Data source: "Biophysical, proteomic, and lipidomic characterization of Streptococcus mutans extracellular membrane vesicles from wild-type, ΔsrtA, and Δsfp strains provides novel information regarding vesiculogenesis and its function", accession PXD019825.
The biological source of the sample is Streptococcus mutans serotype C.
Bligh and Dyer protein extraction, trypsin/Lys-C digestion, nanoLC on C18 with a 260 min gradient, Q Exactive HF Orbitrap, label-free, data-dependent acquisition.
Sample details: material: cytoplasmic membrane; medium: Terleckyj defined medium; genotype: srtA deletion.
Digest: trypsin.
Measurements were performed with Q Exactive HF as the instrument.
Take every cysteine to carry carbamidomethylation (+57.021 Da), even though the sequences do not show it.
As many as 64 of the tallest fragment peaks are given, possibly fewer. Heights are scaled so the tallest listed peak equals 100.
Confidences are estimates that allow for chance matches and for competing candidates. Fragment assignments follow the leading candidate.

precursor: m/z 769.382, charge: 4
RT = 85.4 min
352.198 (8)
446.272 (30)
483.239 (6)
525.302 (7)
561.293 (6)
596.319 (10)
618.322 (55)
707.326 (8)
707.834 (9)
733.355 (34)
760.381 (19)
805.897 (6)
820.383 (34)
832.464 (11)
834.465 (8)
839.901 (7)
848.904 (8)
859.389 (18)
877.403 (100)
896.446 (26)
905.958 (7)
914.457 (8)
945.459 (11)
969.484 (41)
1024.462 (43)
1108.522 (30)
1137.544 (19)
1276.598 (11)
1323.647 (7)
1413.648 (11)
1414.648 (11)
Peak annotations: y4 (446.272), y5 +D (561.293), y6 +G (618.322), y7 +D (733.355), y8 +S (820.383), y9 +G (877.403), y10 +F (1024.462), y11 +L (1137.544), b3 +TLH (352.198), b4 +M (483.239), b5 +L (596.319), b11 (1276.598), b12 +H (1413.648), b12++ (707.326), b15++ +PVS (848.904), b17++ +IQ (969.484), y9-H2O (859.389), b15-H2O++ (839.901), b16-H2O++ (896.446), int(PVSIQ) (525.302), b12++ M+1 (707.834), b12 M+1 (1414.648)
Best candidate: TLHMLHIDEGEHPVSIQLFGSDGDSLAR
Confidence in the match: 99%
Mods: none
Chemical formula: C133H208N38O44S
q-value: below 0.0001
Protein's organism: Streptococcus mutans
Stretches of unproven order: T1-H3, H6-E11, P13-S15, I16-Q17, S25-R28